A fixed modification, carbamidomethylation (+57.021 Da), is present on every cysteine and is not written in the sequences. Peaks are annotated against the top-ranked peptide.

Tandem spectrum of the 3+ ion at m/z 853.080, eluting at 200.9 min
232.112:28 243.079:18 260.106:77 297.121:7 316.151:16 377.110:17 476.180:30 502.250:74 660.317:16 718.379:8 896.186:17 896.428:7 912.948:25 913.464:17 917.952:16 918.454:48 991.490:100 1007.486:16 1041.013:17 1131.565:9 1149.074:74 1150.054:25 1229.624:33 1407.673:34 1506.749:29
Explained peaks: 502.25 is y4; 660.32 is y6 +SA; 1131.57 is y10; 1407.67 is y12 +EF; 1506.75 is y13 +V; 917.95 is y17²⁺; 991.49 is y18²⁺ +F; 1041.01 is y19²⁺ +V; 1149.07 is y21²⁺ +SE; 260.11 is b2 +VC; 476.18 is b4 +SE; 232.11 is a2; 316.15 is internal-SEV; 377.11 is internal-CSE; 918.45 is y17²⁺ M+1
Proposed sequence: VCSEVFGSAIVEFDKIDSAPEEK as its M+1 isotope
How sure: 0.90
Next best: nothing close
Formula: C112H174N26O40S; Theoretical neutral mass: 2555.2101 Da; Backbone bonds with an ion: 9 of 22; Measured neutral mass: 2556.218 Da (M+1 peak); Residues the ladder does not order: V1-C2, S3-E4, G7-I10, E12-F13, D14-D17, S18-A19, P20-K23

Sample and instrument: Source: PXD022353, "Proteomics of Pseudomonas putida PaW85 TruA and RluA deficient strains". The analysed material came from Pseudomonas putida KT2440. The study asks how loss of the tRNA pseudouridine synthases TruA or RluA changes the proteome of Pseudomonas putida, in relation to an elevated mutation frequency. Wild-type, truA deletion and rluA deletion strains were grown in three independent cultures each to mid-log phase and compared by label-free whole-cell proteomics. Sample conditions: strain: PaW85 (KT2440 isogenic); material: whole cells; genotype: rluA deletion; medium: M9 glucose + casamino acids; time: mid-log phase. The peptides come from proteins digested with trypsin. The data come from LTQ Orbitrap XL.